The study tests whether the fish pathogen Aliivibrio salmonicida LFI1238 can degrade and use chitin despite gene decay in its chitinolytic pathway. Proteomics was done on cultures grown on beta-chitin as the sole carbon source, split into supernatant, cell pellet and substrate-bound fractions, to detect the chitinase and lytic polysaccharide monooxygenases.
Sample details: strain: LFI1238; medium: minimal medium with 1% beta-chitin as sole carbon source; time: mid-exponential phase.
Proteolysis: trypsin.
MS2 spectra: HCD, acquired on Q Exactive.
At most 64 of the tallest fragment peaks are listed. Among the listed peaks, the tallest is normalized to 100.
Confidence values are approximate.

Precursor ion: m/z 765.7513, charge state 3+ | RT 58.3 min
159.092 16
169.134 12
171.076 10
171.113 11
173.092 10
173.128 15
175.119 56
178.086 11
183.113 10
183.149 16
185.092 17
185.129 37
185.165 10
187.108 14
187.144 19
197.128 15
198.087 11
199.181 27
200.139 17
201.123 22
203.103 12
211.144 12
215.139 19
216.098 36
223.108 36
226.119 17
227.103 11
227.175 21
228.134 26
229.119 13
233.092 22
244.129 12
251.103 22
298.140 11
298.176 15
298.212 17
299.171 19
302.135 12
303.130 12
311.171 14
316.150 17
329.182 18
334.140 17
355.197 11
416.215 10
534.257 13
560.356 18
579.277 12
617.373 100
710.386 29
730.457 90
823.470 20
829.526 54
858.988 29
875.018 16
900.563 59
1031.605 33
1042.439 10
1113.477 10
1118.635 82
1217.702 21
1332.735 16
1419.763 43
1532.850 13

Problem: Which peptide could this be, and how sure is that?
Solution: YSTNLALLSDVSMAVLGGSLKR - 0.99

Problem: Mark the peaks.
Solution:
| m/z | ion |
|---|---|
| 171.113 | int. AV |
| 173.128 | int. LS-28 |
| 175.119 | y(1) |
| 183.113 | int. LS-18 |
| 185.129 | int. LA |
| 187.108 | int. VS |
| 198.087 | int. TN-18 |
| 199.181 | int. LL-28 |
| 200.139 | y(3)-17^2 |
| 201.123 | int. LS |
| 216.098 | int. TN |
| 223.108 | a(2) |
| 227.175 | int. LL |
| 228.134 | int. NL |
| 233.092 | b(2)-18 |
| 251.103 | b(2) |
| 298.140 | int. LSD-18 |
| 298.212 | int. LAL |
| 299.171 | int. NLA |
| 302.135 | int. SDV |
| 303.130 | int. STN |
| 311.171 | int. TNL-18 |
| 316.150 | int. LSD |
| 329.182 | int. TNL |
| 334.140 | b(3)-18 |
| 416.215 | int. STNL |
| 560.356 | y(5) |
| 579.277 | b(5) |
| 617.373 | y(6) |
| 710.386 | y(14)^2 |
| 730.457 | y(7) |
| 823.470 | y(16)^2 |
| 829.526 | y(8) |
| 858.988 | y(17)^2 |
| 900.563 | y(9) |
| 1031.605 | y(10) |
| 1118.635 | y(11) |
| 1217.702 | y(12) |
| 1332.735 | y(13) |
| 1419.763 | y(14) |
| 1532.850 | y(15) |